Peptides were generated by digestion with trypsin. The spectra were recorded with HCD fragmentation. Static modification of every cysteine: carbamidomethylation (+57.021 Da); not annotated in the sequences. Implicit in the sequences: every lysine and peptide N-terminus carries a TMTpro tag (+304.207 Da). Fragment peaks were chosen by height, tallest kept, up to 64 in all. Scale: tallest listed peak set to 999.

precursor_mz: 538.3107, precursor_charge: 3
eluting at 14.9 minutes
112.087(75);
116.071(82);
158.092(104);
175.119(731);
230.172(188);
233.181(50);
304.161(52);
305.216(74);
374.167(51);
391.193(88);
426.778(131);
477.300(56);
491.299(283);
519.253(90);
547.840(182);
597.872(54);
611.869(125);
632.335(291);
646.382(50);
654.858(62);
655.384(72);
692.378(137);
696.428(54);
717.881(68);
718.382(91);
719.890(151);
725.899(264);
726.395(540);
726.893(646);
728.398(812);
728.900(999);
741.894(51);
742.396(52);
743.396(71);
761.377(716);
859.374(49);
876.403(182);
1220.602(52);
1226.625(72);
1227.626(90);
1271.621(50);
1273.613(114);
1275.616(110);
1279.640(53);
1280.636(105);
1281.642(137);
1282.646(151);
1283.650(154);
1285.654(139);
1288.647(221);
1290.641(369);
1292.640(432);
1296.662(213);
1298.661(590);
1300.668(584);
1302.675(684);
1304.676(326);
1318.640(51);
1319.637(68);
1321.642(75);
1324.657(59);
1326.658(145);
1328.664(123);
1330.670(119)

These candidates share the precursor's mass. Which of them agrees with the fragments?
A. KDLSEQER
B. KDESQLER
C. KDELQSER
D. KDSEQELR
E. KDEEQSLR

Option C. Matched b and y ions per candidate: 6 for A, 8 for B, 12 for C, 4 for D and 6 for E.

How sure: confident
Labelled peaks:
m/z 175.119: y1
m/z 304.161: y2
m/z 391.193: y3
m/z 519.253: y4
m/z 632.335: y5
m/z 761.377: y6
m/z 876.403: y7
m/z 426.778: b2++
m/z 491.299: b3++
m/z 547.840: b4++
m/z 611.869: b5++
m/z 655.384: b6++
m/z 158.092: y1-NH3
m/z 374.167: y3-NH3
m/z 859.374: y7-NH3
m/z 646.382: b6-H2O++
m/z 112.087: imm R-NH3
m/z 305.216: cleaved tag